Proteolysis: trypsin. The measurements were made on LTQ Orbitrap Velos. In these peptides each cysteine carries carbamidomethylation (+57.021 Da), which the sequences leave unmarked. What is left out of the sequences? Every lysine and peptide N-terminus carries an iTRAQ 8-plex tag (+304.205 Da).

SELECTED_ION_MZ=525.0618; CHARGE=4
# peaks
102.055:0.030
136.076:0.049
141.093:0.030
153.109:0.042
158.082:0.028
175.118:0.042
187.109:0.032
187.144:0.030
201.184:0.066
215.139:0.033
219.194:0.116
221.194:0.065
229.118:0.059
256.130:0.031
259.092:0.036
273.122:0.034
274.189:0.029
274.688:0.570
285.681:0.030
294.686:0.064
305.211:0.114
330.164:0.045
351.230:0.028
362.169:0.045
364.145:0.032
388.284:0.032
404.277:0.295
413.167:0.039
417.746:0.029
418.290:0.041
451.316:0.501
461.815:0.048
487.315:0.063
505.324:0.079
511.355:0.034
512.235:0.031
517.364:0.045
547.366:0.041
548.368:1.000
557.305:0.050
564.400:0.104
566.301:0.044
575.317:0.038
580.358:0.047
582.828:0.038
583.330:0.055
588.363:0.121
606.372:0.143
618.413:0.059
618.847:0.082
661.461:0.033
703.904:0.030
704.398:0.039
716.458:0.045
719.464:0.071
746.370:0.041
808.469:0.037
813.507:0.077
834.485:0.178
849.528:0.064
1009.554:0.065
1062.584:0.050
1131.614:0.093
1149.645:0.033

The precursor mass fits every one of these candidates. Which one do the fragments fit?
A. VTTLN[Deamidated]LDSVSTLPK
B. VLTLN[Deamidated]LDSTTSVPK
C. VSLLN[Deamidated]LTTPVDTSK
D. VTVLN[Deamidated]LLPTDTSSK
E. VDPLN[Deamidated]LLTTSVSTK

A, sequence VTTLN[Deamidated]LDSVSTLPK. Matched b and y ion counts: 12 for A, 6 for B, 2 for C, 3 for D and 2 for E.

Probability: 99%
Peak labels: internal TL-CO (187.144), internal TL (215.139), internal LN[Deamidated] (229.118), y2++ (274.688), intact tag (305.211), internal TLN[Deamidated] (330.164), b1 (404.277), y1 (451.316), b2-H2O (487.315), b2 (505.324), y2 (548.368), b3-H2O (588.363), b3 (606.372), y3 (661.461), b4 (719.464), b5 (834.485), y5 (849.528), b7 (1062.584), b8-H2O (1131.614), b8 (1149.645)